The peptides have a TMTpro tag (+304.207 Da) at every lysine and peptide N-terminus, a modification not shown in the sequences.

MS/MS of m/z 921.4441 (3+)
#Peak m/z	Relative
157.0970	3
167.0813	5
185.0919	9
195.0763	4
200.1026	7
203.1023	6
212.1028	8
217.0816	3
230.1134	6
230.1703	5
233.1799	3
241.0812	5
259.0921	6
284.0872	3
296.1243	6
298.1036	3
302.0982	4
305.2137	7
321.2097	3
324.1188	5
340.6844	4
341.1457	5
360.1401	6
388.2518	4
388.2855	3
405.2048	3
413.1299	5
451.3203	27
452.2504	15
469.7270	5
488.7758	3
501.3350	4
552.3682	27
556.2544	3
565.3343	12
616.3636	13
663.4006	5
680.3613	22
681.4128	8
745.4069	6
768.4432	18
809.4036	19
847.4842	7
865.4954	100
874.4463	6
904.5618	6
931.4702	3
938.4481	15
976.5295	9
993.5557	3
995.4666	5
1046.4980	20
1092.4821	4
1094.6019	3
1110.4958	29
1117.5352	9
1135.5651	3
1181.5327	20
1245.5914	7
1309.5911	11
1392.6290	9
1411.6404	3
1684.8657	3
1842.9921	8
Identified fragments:
  451.3203 y1
  552.3682 y2
  681.4128 y3
  768.4432 y4
  865.4954 y5
  993.5557 y6
  1094.6019 y7
  452.2504 b1
  565.3343 b2
  680.3613 b3
  809.4036 b4
  938.4481 b5
  995.4666 b6
  1110.4958 b7
  1181.5327 b8
  1309.5911 b9
  663.4006 y3-H2O
  847.4842 y5-H2O
  976.5295 y6-NH3
  501.3350 b2-CH4SO
  616.3636 b3-CH4SO
  745.4069 b4-CH4SO
  874.4463 b5-CH4SO
  931.4702 b6-CH4SO
  1046.4980 b7-CH4SO
  1092.4821 b7-H2O
  1117.5352 b8-CH4SO
  1245.5914 b9-CH4SO
  1392.6290 b10-H2O
  157.0970 int(PS-CO)
  167.0813 int(PS-H2O)
  185.0919 int(PS)
  200.1026 int(AQ)
  212.1028 int(QT-H2O)
  217.0816 int(SE)
  230.1134 int(QT)
  241.0812 int(EE-H2O)
  259.0921 int(EE)
  284.0872 int(EGD-H2O)
  302.0982 int(EGD)
  360.1401 int(TEE)
  305.2137 intact tag
Potential peptides: {"M[Oxidation]LDEEGDAQTEETQPSETK": 0.99}
Mods: oxidation on M1; Formula: C101[13C]14H186N24[15N]4O47S; Theoretical neutral mass: 2761.3097 Da; Precursor error: +0.3 ppm; Matched intensity: 84%; Cleavages seen: 16 of 18; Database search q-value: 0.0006; Termini: one end was not made by the enzyme

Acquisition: Sample organism: Mus musculus. Conditions of this sample: strain: C57BL/6J; genotype: wild type; mixed in run: ages 6, 15, 24 and 30 months. The sample was digested using trypsin. Analysis was carried out on Orbitrap Fusion Lumos.